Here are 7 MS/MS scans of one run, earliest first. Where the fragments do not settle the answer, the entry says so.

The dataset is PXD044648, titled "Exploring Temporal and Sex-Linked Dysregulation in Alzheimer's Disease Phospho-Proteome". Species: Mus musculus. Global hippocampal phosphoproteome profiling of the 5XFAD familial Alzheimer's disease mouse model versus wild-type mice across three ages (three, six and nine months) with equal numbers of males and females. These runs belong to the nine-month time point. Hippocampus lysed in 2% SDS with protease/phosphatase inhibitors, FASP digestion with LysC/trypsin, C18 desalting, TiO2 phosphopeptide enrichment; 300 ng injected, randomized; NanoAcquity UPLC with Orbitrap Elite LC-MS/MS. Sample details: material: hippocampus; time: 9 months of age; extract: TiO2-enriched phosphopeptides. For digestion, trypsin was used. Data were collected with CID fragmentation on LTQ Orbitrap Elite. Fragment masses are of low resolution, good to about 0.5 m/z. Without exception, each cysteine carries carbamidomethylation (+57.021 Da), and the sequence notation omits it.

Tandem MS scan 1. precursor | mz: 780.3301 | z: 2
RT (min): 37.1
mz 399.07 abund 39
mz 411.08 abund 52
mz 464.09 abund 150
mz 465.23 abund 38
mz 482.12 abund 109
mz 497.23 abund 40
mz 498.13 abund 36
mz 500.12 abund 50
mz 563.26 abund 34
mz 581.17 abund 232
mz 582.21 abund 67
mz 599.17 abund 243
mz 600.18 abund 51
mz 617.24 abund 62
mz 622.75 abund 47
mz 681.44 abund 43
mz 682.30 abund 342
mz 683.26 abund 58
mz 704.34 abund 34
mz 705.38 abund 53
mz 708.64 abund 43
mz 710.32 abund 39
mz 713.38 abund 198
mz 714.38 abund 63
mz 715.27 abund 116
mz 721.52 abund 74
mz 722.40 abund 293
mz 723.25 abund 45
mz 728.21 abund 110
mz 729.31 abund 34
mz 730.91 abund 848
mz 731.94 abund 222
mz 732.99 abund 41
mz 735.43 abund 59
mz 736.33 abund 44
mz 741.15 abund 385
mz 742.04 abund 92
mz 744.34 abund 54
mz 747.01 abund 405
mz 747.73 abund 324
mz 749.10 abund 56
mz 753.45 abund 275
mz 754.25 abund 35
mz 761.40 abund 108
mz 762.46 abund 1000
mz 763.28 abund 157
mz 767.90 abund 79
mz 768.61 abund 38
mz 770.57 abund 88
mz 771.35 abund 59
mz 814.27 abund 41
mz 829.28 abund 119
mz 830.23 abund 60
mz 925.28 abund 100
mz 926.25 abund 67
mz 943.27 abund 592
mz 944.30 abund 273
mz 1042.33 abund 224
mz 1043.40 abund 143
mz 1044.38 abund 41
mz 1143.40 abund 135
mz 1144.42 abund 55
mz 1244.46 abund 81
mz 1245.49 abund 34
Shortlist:
* EGETTVNTETSS(ph)PK	good, 90%
* EGETTVNTETS(ph)SPK	speculative, 10%
The doubt is over which residue is modified.
Calculated mass: 1558.6400 Da
Mass error: +3.6 ppm
Precursor neutral mass: 1558.646 Da
Residues the ladder does not order: E1-E3, E9-T10, S12-K14
What each peak is, taking the likeliest candidate: {"399.07": "b4-H2O", "411.08": "y3", "498.13": "y4", "500.12": "b5-H2O", "581.17": "y5-H2O", "599.17": "y5 or b6-H2O", "617.24": "b6", "622.75": "y11++", "728.21": "y6", "729.31": "y6 isotope", "730.91": "precursor-H3PO4++", "814.27": "b8-H2O", "829.28": "y7", "830.23": "y7 isotope", "925.28": "y8-H2O", "943.27": "y8", "1042.33": "y9", "1043.40": "y9 isotope", "1143.40": "y10", "1144.42": "y10 isotope", "1244.46": "y11", "1245.49": "y11 isotope"}

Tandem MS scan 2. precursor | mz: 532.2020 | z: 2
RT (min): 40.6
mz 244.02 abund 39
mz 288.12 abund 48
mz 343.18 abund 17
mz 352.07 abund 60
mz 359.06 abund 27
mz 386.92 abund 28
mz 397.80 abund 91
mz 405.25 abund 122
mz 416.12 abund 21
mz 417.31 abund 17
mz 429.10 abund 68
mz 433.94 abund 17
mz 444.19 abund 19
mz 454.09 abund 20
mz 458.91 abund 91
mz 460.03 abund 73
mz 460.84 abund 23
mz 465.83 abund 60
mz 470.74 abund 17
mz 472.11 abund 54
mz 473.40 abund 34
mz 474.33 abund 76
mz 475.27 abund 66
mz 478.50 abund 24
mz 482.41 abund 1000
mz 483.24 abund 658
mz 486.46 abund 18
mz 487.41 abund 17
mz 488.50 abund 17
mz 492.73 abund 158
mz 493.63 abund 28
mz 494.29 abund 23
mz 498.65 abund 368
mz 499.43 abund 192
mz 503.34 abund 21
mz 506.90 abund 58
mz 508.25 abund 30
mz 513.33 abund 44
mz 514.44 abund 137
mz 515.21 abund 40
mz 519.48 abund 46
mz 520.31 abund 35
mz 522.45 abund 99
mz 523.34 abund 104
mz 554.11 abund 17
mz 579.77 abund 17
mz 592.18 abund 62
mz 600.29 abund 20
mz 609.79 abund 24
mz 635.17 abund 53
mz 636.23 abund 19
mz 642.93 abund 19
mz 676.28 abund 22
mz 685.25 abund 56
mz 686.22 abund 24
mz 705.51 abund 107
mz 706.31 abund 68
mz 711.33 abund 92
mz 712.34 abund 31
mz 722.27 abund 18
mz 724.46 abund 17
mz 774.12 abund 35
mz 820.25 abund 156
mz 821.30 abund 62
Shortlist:
* DQDLYS(ph)DK	fair, 75%
* something unlisted	speculative, 25%
Precursor neutral mass: 1062.389 Da
What each peak is: {"359.06": "b3", "429.10": "y3", "454.09": "b4-H2O", "472.11": "b4", "494.29": "y4-H3PO4", "523.34": "precursor-H2O++", "592.18": "y4", "635.17": "b5", "636.23": "b5 isotope", "705.51": "y5", "722.27": "y6-H3PO4", "820.25": "y6", "821.30": "y6 isotope"}

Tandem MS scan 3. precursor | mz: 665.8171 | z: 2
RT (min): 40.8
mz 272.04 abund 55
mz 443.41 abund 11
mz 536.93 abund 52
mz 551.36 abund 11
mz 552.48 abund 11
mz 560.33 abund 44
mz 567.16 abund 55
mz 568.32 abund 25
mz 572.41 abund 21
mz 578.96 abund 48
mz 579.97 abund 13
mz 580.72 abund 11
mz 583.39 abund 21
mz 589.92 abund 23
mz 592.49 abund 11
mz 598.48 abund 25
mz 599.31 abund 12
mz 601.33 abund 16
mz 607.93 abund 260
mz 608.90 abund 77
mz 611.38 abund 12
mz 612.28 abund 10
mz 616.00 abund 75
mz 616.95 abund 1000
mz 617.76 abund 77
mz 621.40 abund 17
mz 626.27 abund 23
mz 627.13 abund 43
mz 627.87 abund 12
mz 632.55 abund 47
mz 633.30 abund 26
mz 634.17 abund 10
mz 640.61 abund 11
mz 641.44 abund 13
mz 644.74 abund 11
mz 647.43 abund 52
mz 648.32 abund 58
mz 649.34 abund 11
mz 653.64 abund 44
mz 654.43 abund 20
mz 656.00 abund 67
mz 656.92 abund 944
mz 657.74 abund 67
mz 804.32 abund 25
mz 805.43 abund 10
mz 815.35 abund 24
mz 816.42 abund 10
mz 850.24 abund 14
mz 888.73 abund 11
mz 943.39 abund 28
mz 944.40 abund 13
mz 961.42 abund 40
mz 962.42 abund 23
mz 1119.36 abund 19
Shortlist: unidentified
Precursor neutral mass: 1329.620 Da

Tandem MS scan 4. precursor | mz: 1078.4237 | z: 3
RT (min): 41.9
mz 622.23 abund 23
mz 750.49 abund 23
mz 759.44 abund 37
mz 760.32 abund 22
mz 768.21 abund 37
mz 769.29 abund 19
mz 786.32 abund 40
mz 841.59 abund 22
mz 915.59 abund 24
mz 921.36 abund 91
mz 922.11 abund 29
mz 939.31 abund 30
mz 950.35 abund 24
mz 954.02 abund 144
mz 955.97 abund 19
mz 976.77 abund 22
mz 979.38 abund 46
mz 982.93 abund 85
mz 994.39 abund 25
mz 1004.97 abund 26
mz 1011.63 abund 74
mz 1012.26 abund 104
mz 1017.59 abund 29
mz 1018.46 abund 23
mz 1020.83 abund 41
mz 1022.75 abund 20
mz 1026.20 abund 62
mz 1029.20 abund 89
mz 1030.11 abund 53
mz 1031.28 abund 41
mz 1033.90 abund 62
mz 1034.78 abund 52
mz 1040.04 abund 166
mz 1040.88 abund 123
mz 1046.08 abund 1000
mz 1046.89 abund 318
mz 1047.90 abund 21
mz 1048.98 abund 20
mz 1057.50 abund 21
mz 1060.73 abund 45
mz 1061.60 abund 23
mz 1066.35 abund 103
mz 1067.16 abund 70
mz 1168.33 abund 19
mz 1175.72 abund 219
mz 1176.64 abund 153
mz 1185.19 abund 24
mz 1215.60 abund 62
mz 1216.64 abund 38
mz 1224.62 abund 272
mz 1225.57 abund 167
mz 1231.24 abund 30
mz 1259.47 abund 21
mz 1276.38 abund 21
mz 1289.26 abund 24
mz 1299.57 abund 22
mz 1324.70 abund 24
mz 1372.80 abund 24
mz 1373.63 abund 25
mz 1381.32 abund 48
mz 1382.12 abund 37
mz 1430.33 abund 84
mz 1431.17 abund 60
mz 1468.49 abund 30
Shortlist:
* AESSPNAEPS(ph)DEGNSREHSAGSCTNFQCK	fair, 70%
* AESSPNAEPSDEGNS(ph)REHSAGSCTNFQCK	speculative, 15%
* something unlisted	speculative, 15%
The doubt is over which residue is modified.
Precursor neutral mass: 3232.249 Da
What each peak is, taking the likeliest candidate: {"786.32": "b8", "841.59": "y14++", "921.36": "y24+++ or y25-H3PO4+++", "954.02": "y25+++", "1046.08": "precursor-H3PO4+++", "1175.72": "y21-H3PO4++ or y20++", "1224.62": "y21++", "1259.47": "y11", "1324.70": "y23++", "1430.33": "y25++"}

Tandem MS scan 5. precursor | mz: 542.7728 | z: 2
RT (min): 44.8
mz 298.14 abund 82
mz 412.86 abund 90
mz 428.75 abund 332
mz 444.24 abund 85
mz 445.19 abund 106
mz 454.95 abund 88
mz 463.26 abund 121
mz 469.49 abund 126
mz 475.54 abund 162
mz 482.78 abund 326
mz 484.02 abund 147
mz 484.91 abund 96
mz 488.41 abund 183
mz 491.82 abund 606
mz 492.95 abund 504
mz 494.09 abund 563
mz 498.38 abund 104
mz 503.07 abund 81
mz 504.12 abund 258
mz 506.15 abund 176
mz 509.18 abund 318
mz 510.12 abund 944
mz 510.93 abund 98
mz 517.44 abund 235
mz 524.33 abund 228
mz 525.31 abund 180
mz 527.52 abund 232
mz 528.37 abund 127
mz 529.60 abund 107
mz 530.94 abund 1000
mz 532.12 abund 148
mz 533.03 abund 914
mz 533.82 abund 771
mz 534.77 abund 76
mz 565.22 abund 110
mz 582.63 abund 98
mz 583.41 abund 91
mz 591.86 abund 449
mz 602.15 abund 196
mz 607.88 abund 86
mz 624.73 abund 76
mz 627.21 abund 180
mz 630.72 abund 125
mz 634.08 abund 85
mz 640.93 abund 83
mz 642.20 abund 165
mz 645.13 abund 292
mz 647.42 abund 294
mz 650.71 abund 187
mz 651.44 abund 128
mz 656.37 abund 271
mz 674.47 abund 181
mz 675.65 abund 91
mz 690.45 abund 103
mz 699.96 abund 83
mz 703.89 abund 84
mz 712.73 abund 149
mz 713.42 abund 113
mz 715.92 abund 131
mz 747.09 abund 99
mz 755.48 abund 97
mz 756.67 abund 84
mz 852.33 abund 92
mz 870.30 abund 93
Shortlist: no reliable match
Precursor neutral mass: 1083.531 Da

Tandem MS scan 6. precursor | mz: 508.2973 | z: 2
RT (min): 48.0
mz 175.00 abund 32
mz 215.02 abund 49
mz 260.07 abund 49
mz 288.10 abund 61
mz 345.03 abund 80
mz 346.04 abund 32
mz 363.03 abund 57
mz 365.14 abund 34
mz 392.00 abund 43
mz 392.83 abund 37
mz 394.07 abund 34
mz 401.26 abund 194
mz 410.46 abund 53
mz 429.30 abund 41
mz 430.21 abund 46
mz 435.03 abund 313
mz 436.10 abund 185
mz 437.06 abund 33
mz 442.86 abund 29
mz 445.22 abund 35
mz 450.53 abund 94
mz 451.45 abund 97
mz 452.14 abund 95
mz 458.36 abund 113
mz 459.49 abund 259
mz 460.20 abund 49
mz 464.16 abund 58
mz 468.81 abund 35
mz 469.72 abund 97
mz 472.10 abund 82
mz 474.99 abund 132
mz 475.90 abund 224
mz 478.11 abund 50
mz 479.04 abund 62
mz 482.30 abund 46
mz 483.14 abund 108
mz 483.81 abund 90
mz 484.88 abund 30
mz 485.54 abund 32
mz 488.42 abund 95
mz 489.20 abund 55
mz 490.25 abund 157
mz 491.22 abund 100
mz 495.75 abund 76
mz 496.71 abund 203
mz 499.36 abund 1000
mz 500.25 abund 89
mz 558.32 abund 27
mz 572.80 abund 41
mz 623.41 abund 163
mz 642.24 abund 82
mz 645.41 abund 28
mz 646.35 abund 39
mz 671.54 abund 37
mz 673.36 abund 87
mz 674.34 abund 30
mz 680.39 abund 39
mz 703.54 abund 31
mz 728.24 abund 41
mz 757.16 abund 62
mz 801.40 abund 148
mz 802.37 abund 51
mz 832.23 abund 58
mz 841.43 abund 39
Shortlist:
* ITQSNAILR	good, 90%
Calculated mass: 1014.5822 Da
Mass error: -2.1 ppm
Precursor neutral mass: 1014.580 Da
Residues the ladder does not order: I1-T2
What each peak is: {"175.00": "y1", "215.02": "b2", "288.10": "y2", "401.26": "y3", "430.21": "b4", "472.10": "y4", "499.36": "precursor-H2O++", "673.36": "y6", "674.34": "y6 isotope", "728.24": "b7", "801.40": "y7", "802.37": "y7 isotope", "841.43": "b8"}

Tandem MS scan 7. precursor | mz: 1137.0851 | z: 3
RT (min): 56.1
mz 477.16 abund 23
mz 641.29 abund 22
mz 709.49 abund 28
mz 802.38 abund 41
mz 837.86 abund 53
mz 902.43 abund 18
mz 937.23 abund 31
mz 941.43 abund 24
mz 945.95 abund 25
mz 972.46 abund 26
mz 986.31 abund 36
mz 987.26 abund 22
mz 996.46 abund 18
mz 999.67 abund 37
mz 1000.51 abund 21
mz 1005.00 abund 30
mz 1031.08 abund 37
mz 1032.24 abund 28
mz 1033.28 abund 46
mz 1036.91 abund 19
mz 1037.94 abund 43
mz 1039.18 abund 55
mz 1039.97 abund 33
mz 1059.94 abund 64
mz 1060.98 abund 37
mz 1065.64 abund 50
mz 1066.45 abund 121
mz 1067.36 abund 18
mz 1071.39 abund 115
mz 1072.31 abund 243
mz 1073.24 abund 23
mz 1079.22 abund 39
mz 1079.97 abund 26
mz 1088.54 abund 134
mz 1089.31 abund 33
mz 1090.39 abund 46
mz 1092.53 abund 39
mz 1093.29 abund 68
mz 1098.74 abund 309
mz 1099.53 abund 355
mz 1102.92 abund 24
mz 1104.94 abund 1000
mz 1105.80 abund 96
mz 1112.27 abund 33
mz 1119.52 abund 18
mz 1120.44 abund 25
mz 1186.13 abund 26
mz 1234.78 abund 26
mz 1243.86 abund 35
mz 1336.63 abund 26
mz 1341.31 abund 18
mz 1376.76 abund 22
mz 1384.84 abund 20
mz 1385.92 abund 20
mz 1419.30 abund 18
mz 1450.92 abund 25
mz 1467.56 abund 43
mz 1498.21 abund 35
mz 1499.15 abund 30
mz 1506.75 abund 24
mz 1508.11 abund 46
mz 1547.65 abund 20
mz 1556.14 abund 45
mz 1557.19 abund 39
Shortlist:
* TPTPLMANDS(ph)T(ph)ETSEAGEEEEDHEGDSENK	tentative, 40%
* TPTPLMANDS(ph)TETS(ph)EAGEEEEDHEGDSENK	speculative, 20%
* TPTPLMANDS(ph)TET(ph)SEAGEEEEDHEGDSENK	speculative, 15%
* something unlisted	speculative, 25%
The doubt is over which residue is modified.
Precursor neutral mass: 3408.233 Da
What each peak is, taking the likeliest candidate: {"477.16": "y4", "641.29": "b6", "837.86": "y15++", "941.43": "b9", "945.95": "y17++", "1071.39": "y28+++", "1090.39": "b10-H2O", "1186.13": "y21-H3PO4++"}